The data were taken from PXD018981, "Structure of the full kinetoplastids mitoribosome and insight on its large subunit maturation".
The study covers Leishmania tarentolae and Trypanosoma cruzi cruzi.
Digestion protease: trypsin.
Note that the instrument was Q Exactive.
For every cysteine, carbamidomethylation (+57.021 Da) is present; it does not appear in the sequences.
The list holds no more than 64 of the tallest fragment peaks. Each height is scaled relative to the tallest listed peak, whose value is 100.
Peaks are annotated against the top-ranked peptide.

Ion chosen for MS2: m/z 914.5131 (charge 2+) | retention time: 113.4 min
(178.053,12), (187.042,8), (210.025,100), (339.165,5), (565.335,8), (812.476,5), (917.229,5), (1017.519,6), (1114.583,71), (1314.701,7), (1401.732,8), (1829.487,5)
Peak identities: y10 (1017.519); y11 (1114.583); y13 (1314.701); y14 (1401.732)
Call: LLTVSSLPGTTVEANAVR, probability 60%